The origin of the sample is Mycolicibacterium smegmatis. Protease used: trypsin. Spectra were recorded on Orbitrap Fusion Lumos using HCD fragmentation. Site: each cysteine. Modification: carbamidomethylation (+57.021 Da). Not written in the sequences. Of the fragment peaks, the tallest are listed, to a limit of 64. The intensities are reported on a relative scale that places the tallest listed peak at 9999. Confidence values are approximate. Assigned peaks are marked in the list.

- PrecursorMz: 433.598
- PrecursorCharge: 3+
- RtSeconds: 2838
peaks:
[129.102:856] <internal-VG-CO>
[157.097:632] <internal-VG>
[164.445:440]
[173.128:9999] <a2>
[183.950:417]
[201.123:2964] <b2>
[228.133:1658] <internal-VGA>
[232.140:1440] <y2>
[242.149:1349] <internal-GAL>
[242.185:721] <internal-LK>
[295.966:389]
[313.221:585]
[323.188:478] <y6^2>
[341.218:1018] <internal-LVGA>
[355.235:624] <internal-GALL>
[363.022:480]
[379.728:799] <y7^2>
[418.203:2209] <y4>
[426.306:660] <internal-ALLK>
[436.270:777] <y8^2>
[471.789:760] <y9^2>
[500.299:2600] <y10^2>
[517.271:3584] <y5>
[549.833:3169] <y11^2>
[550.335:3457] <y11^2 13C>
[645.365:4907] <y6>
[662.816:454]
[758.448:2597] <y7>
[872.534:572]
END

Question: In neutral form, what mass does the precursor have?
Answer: Computed: 1297.772 Da. Method: (m/z − 1.00728) × 3.

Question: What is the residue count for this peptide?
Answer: A total of 13 residues.

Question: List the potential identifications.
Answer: SLVGALLKVGEGR
ID confidence: near certain, 99%
Alternatives: none in contention

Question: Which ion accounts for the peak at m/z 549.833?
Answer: The ion observed at m/z 549.833 is y11^2. It represents the last 11 residues (VGALLKVGEGR), charge 2+.

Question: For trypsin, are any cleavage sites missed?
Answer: Missed sites: 1, after K8.

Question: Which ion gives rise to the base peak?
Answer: For m/z 173.128, the assignment is a2: the first 2 residues (SL), charge 1+, minus CO.